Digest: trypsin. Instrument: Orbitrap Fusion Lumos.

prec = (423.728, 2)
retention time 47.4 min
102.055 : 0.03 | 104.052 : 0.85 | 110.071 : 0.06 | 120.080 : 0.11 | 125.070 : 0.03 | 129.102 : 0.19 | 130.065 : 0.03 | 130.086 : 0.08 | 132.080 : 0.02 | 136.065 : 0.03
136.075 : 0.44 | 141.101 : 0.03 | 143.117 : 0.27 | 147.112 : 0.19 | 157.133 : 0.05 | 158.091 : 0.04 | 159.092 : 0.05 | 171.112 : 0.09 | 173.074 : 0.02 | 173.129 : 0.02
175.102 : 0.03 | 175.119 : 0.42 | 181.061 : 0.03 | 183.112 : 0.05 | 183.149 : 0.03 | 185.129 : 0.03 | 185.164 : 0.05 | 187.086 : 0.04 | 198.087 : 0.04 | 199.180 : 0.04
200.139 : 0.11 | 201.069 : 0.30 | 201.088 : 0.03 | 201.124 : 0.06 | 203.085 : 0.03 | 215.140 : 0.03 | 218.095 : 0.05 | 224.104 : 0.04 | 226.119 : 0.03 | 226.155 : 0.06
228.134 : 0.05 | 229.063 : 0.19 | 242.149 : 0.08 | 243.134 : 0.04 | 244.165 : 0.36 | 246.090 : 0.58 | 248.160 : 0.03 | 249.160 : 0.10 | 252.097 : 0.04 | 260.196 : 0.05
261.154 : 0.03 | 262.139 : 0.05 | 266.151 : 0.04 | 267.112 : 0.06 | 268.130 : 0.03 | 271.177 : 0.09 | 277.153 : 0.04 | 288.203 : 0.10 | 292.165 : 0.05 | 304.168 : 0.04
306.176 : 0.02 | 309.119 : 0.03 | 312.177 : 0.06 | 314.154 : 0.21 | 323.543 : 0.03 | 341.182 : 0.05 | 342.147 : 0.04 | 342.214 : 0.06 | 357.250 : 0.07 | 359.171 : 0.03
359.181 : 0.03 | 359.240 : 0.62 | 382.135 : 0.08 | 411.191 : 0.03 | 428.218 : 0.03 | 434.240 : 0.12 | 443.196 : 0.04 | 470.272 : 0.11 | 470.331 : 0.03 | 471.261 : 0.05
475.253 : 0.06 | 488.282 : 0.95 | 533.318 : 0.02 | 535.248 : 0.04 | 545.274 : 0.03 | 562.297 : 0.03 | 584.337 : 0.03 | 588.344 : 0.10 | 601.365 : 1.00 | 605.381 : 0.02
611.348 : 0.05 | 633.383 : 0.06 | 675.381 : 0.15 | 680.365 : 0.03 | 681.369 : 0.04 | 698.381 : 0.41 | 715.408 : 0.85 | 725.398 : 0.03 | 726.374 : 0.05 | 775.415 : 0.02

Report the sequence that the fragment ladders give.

From precursor m/z 423.728 and charge 2+, the neutral mass comes to 845.441 Da.

y-ion ladder, read starting at the C-terminus, from H2O plus a proton (19.018):
y1 175.119: +156.101 = R
y2 288.203: +113.084 = L/I
y3 359.240: +71.037 = A
y4 488.282: +129.042 = E
y5 601.365: +113.083 = L/I
y6 715.408: +114.043 = N
Intact peptide (MH+) less the final y ion: 131.04 = M

b ions read from the N-terminal end; the starting point is a proton (1.007):
b2 246.090: +245.083 = perhaps M + N (order unknown)
b3 359.171: +113.081 = L/I

The peptide that matches is MNIEALR, with a calculated mass of 845.443 Da. Note that the steps do not separate L from I.

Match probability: 0.99
Fragment annotation: {"immonium E": 102.06, "immonium M": 104.05, "int. AL-CO": 157.13, "y1-NH3": 158.09, "y1": 175.12, "int. AL": 185.13, "int. NI-CO": 200.14, "int. EA": 201.09, "int. IE-CO": 215.14, "a2": 218.10, "int. NI": 228.13, "b2-NH3": 229.06, "int. IE": 243.13, "b2": 246.09, "y2-NH3": 271.18, "y2": 288.20, "b3-NH3": 342.15, "y3-NH3": 342.21, "b3": 359.17, "y3": 359.24, "y4-H2O": 470.27, "y4": 488.28, "y5-NH3": 584.34, "y5": 601.37, "y6-NH3": 698.38, "y6": 715.41}